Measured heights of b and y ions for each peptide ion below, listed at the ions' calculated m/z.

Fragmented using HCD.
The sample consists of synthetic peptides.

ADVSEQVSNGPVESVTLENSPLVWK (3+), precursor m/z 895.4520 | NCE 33
147.113 51 y1
187.071 12 b2
286.140 25 b3
333.192 100 y2
365.218 17 y6++
373.172 27 b4
432.261 36 y3
502.214 13 b5
630.273 36 b6
642.397 47 y5
729.341 69 b7
729.429 26 y6
843.472 51 y7
972.515 87 y8
987.438 27 b10
1085.599 53 y9
1186.647 99 y10
1372.747 18 y12
1501.790 9 y13

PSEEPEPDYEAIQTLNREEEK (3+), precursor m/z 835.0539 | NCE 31
147.113 50 y1
185.092 51 b2
276.155 9 y2
314.135 52 b3
443.177 63 b4
509.762 6 y8++
540.230 6 b5
573.791 5 y9++
665.852 6 y11++
669.273 24 b6
690.342 10 y5
730.373 16 y12++
766.325 4 b7
917.469 13 y7
917.945 50 y15++
1018.516 14 y8
1030.992 100 y17++
1044.416 2 b9
1095.513 22 y18++
1114.503 5 b19++
1146.575 46 y9
1160.035 13 y19++
1173.458 1 b10
1179.024 10 b20++
1203.551 14 y20++
1244.495 77 b11
1259.659 21 y10
1459.739 2 y12
1834.882 1 y15

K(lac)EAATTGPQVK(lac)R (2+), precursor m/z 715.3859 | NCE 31
175.119 30 y1
330.166 70 b2
366.182 1 b7++
375.235 14 y2
378.722 4 y6++
401.203 86 b3
429.246 8 y7++
472.240 13 b4
474.303 7 y3
528.272 1 b10++
573.288 7 b5
602.362 1 y4
674.336 5 b6
699.415 14 y5
756.436 57 y6
857.484 70 y7
958.532 76 y8
1029.569 63 y9
1100.606 100 y10
1229.648 21 y11

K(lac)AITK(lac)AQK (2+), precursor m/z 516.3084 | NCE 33
147.113 12 y1
272.160 48 b2
275.171 10 y2
343.708 2 b5++
346.208 22 y3
379.226 1 b6++
380.732 1 y6++
385.245 25 b3
416.250 1 y7++
443.256 1 b7++
486.292 10 b4
546.325 20 y4
647.372 62 y5
686.408 3 b5
757.445 2 b6
760.456 100 y6
831.493 58 y7
885.504 1 b7

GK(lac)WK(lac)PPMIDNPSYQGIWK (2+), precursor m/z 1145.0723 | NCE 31
147.113 4 y1
258.145 100 b2
333.192 14 y2
444.224 60 b3
446.276 3 y3
503.298 4 y4
599.302 1 b9++
604.291 1 y10++
631.356 6 y5
644.340 38 b4
741.393 3 b5
774.879 1 y13++
823.406 62 y14++
881.452 2 y7
923.464 3 y15++
969.486 3 b7
978.504 6 y8
1082.570 5 b8
1092.547 3 y9
1207.574 6 y10
1320.658 4 y11
1408.693 1 b11
1548.752 6 y13
1645.804 63 y14
1658.788 1 b13
1843.868 1 b15